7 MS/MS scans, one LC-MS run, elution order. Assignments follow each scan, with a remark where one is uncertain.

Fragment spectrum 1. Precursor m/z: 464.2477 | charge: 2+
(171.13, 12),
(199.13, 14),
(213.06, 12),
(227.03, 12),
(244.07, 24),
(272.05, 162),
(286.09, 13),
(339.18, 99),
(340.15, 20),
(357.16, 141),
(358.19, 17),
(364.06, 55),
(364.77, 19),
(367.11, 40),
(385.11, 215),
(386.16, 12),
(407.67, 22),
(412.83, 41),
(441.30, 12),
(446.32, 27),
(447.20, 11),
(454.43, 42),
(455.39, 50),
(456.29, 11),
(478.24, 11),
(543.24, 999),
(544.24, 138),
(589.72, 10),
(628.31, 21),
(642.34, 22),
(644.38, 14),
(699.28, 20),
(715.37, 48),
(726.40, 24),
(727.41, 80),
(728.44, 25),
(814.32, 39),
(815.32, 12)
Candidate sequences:
1. [+42.0106]-AASLASTHK 0.65
2. VEGVPNQGK 0.15
Another sequence also explains some of the peaks.
Neutral mass: 926.481 Da
Fragment assignments (best match):
- 244.07: a3
- 272.05: b3
- 357.16: a4
- 385.11: y3 or b4
- 407.67: y8^2
- 455.39: p-H2O^2
- 543.24: y5
- 544.24: y5 iso1
- 726.40: y7-NH3
- 814.32: y8
- 815.32: y8 iso1

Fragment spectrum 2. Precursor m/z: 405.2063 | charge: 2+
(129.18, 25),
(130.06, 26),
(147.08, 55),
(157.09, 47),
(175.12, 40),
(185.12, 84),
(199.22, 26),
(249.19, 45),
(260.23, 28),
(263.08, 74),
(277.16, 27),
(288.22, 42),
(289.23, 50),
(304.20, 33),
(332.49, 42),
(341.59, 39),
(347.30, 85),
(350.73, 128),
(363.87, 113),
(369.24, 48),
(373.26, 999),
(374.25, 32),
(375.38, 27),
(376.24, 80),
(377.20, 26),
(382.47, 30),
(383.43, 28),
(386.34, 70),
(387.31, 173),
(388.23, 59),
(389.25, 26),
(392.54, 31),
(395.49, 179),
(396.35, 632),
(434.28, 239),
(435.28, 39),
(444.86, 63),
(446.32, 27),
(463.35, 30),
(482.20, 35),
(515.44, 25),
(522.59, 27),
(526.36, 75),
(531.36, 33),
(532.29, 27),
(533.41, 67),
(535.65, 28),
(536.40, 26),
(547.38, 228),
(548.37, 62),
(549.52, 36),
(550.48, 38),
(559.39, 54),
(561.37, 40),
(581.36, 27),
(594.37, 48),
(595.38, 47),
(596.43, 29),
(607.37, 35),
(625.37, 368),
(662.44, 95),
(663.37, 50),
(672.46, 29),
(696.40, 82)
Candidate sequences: unidentified
Neutral mass: 808.398 Da

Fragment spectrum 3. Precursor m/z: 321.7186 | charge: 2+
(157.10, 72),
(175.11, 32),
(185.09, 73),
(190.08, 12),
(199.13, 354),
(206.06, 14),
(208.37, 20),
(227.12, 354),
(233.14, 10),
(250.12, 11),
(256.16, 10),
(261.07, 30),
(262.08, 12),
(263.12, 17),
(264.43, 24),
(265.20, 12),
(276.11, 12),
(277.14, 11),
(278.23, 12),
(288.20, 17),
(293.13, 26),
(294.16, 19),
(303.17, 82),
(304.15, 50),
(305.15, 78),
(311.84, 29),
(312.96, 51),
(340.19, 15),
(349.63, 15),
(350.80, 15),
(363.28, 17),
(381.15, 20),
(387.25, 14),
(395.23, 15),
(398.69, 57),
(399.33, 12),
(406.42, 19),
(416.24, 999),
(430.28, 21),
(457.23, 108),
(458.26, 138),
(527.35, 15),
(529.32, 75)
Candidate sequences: unknown
Neutral mass: 641.423 Da

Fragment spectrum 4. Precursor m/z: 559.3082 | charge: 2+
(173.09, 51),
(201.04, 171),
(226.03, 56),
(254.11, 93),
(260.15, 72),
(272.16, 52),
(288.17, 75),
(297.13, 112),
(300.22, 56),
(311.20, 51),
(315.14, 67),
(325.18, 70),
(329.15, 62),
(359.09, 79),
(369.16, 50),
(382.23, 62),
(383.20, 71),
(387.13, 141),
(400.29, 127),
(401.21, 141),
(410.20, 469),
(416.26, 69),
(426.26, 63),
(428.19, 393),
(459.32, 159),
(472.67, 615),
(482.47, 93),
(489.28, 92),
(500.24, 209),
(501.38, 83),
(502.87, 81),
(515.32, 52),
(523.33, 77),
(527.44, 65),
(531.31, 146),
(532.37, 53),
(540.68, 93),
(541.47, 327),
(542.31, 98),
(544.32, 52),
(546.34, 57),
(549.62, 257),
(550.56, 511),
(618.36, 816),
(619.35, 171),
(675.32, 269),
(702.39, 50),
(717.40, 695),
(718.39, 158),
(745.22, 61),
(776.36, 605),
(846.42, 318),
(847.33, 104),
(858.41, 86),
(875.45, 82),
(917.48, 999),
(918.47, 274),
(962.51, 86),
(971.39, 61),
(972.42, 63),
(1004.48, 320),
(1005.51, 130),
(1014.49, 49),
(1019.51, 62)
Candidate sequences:
1. ISAEVSDGVLK 0.99
Formula: C48H84N12O18
Mass error: -0.7 ppm
Intensity explained: 55%
Neutral mass: 1116.602 Da
Fragment assignments:
- 173.09: a2
- 201.04: b2
- 254.11: b3-H2O
- 260.15: y2
- 272.16: b3
- 383.20: b4-H2O
- 401.21: b4
- 416.26: y4
- 459.32: y9^2
- 500.24: b5
- 501.38: b5 iso1
- 502.87: y10^2
- 531.31: y5
- 532.37: y5 iso1
- 550.56: p-H2O^2
- 618.36: y6
- 619.35: y6 iso1
- 702.39: b7
- 717.40: y7
- 718.39: y7 iso1
- 846.42: y8
- 847.33: y8 iso1
- 858.41: b9
- 917.48: y9
- 918.47: y9 iso1
- 971.39: b10
- 1004.48: y10
- 1005.51: y10 iso1

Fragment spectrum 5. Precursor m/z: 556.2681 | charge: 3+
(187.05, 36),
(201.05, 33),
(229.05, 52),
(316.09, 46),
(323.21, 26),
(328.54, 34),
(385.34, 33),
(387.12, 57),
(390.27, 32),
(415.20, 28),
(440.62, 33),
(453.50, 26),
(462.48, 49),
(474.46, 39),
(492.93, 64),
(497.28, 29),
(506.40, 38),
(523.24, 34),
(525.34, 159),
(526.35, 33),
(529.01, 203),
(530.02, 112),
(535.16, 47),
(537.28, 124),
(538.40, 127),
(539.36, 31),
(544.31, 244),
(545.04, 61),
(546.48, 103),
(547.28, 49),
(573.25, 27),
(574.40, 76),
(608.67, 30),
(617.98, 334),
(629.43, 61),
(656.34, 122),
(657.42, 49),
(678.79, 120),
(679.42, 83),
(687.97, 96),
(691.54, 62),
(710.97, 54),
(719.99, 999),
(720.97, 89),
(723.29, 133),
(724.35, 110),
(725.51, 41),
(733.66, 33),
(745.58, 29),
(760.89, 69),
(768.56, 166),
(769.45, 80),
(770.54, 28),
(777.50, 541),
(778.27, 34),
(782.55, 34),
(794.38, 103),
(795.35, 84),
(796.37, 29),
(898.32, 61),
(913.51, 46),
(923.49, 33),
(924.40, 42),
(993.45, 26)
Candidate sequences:
1. LDGM[+15.9949]SYSQLMGALHK 0.99
Formula: C71H115N19O23S2
Mass error: -1.8 ppm
Intensity explained: 49%
Neutral mass: 1665.782 Da
Fragment assignments:
- 201.05: a2
- 229.05: b2
- 385.34: y7^2
- 415.20: b4-H2O
- 492.93: y9^2
- 525.34: y5
- 526.35: y5 iso1
- 574.40: y10^2
- 617.98: y11^2
- 656.34: y6
- 657.42: y6 iso1
- 691.54: y12^2
- 719.99: y13^2
- 760.89: b14^2
- 768.56: y14-H2O^2
- 777.50: y14^2
- 898.32: b8

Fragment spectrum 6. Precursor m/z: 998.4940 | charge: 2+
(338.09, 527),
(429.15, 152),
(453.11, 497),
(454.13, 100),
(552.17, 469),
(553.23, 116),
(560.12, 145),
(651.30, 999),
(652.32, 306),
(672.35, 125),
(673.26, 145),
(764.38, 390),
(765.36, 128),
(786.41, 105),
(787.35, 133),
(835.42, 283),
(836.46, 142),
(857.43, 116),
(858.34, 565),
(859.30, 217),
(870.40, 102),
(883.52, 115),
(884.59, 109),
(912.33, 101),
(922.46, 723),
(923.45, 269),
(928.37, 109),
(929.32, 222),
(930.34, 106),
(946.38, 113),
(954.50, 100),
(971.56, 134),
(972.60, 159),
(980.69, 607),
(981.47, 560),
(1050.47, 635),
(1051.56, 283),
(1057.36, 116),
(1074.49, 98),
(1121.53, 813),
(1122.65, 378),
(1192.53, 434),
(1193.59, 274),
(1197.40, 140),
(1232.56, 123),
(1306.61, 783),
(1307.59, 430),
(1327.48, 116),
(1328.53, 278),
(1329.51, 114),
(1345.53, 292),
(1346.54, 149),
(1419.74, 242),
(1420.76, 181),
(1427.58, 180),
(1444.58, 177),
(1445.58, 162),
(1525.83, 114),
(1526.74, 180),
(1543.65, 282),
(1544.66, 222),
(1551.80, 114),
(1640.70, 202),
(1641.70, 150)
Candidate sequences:
1. QTTDMLNAAQSAIVVDYR 0.99
Formula: C84H138N24O30S
Mass error: +0.2 ppm
Intensity explained: 85%
Neutral mass: 1994.973 Da
Fragment assignments:
- 338.09: y2
- 429.15: b4-NH3
- 453.11: y3
- 454.13: y3 iso1
- 552.17: y4
- 553.23: y4 iso1
- 560.12: b5-NH3
- 651.30: y5
- 652.32: y5 iso1
- 672.35: b6-H2O
- 673.26: b6-NH3
- 764.38: y6
- 765.36: y6 iso1
- 786.41: b7-H2O
- 787.35: b7-NH3
- 835.42: y7
- 836.46: y7 iso1
- 857.43: b8-H2O
- 858.34: b8-NH3
- 859.30: b8-NH3 iso1
- 922.46: y8
- 923.45: y8 iso1
- 928.37: b9-H2O
- 929.32: b9-NH3
- 930.34: b9-NH3 iso1
- 946.38: b9
- 1050.47: y9
- 1051.56: y9 iso1
- 1057.36: b10-NH3
- 1074.49: b10
- 1121.53: y10
- 1122.65: y10 iso1
- 1192.53: y11
- 1193.59: y11 iso1
- 1232.56: b12
- 1306.61: y12
- 1307.59: y12 iso1
- 1327.48: b13-H2O
- 1328.53: b13-NH3
- 1329.51: b13-NH3 iso1
- 1345.53: b13
- 1346.54: b13 iso1
- 1419.74: y13
- 1420.76: y13 iso1
- 1427.58: b14-NH3
- 1444.58: b14
- 1445.58: b14 iso1
- 1526.74: b15-NH3
- 1543.65: b15
- 1544.66: b15 iso1
- 1640.70: b16-H2O

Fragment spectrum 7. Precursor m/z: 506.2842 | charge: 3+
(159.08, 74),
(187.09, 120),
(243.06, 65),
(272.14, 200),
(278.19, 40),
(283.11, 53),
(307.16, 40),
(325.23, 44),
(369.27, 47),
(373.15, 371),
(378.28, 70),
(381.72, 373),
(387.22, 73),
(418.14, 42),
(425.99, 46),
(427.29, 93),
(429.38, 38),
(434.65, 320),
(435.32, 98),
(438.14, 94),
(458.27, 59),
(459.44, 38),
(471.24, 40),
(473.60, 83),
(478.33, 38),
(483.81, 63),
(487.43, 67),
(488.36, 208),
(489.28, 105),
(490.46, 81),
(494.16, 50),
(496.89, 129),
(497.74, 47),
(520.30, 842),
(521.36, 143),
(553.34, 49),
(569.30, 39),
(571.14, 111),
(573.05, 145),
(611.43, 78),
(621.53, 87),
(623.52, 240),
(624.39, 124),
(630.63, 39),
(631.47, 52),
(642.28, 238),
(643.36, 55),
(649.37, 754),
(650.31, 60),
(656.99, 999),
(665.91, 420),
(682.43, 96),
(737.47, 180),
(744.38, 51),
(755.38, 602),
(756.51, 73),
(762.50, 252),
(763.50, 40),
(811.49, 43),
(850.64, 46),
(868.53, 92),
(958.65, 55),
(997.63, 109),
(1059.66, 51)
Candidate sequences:
1. SVAEALAILEFTPR 0.99
Formula: C69H113N17O21
Mass error: +0.7 ppm
Intensity explained: 79%
Neutral mass: 1515.831 Da
Fragment assignments:
- 159.08: a2
- 187.09: b2
- 272.14: y2
- 325.23: y5^2
- 373.15: y3
- 378.28: b8^2
- 381.72: y6^2
- 387.22: b4
- 434.65: b9^2
- 438.14: y7^2
- 458.27: b5
- 473.60: y8^2
- 520.30: y4
- 521.36: y4 iso1
- 553.34: b6-H2O
- 571.14: b6
- 573.05: b11^2
- 621.53: y11-H2O^2
- 623.52: b12^2
- 642.28: b7
- 643.36: b7 iso1
- 649.37: y5
- 650.31: y5 iso1
- 656.99: y12-H2O^2
- 665.91: y12^2
- 737.47: b8-H2O
- 744.38: y6-H2O
- 755.38: b8
- 756.51: b8 iso1
- 762.50: y6
- 763.50: y6 iso1
- 868.53: b9
- 997.63: b10
- 1059.66: y9

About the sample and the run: The proteins were cleaved with trypsin. Spectra were recorded on LTQ Orbitrap Velos using CID fragmentation. Fragment masses are of low resolution, good to about 0.5 m/z.